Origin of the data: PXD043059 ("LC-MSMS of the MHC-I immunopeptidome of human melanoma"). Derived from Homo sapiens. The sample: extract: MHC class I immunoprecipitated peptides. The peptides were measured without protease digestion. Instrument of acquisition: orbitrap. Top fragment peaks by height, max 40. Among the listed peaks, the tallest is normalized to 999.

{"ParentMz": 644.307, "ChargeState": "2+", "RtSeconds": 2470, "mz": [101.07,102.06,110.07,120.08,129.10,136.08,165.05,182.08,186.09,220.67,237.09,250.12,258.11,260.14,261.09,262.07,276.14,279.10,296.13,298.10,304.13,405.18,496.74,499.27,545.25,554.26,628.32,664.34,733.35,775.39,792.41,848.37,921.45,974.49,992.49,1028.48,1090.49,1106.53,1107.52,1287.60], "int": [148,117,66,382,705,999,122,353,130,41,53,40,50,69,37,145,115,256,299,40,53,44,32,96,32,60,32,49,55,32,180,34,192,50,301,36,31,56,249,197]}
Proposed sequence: KMKEFQEANY (0.99)
Molecular formula: C57H86N14O18S
Calculated mass: 1286.5965 Da
Matched intensity: 71%
Backbone bonds with an ion: 6 of 9
From protein: Polyhomeotic-like protein 1 (PHC1, P78364)
Neutral mass: 1286.599 Da
Residues the ladder does not order: K1-M2, K3-F5
Interpreted peaks:
- imm Q, 101.07
- imm E, 102.06
- imm F, 120.08
- imm Y, 136.08
- y1, 182.08
- int. AN, 186.09
- int. QE, 258.11
- b2, 260.14
- int. FQ, 276.14
- y2-NH3, 279.10
- y2, 296.13
- int. EFQ, 405.18
- b8++, 496.74
- b4-H2O, 499.27
- b9-NH3++, 545.25
- b5, 664.34
- b6-NH3, 775.39
- b6, 792.41
- b7, 921.45
- b8-H2O, 974.49
- b8, 992.49
- y8, 1028.48
- b9, 1106.53
- precursor, 1287.60